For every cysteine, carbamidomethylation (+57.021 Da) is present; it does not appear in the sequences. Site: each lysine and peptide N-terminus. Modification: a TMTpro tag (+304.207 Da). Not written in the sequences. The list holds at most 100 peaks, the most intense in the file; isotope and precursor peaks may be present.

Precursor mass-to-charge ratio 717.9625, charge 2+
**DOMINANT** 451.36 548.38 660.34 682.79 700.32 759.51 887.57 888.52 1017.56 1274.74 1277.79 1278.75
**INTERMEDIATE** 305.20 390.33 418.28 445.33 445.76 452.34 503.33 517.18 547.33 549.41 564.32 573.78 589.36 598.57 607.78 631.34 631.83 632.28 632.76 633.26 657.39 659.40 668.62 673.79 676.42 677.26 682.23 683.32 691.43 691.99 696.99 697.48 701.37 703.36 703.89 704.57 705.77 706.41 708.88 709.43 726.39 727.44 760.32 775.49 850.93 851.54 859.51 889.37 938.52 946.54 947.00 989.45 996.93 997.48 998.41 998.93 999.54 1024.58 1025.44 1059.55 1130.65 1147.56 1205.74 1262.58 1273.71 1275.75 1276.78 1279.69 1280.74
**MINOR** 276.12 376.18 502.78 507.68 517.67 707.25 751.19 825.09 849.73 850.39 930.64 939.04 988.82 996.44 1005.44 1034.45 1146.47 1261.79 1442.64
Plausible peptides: {"IELVQPK": 0.99}
Modifications: only the fixed ones | Formula: C54[13C]14H117N11[15N]4O17 | Precursor error: +0.1 ppm | Cleavages seen: 6 of 6 | Observed mass: 1433.910 Da
Labelled peaks:
* 390.33 = a(1)
* 418.28 = b(1)
* 451.36 = y(1)
* 452.34 = y(1) M+1
* 547.33 = b(2)
* 548.38 = y(2)
* 549.41 = y(2) M+1
* 632.28 = a(3)
* 659.40 = y(3)-NH3
* 660.34 = b(3)
* 676.42 = y(3)
* 677.26 = y(3) M+1
* 708.88 = p-H2O²⁺
* 759.51 = b(4)
* 760.32 = b(4) M+1
* 775.49 = y(4)
* 859.51 = a(5)
* 887.57 = b(5)
* 1017.56 = y(6)

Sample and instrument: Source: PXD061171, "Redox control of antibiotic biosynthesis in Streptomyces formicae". Sample from Streptomyces formicae. Sample conditions: material: whole-cell biomass; medium: SFM agar; time: 5 days growth. The enzyme used for digestion was trypsin. MS/MS on Orbitrap Eclipse, fragmentation by CID. MS2 resolution: low (0.5 m/z tolerance).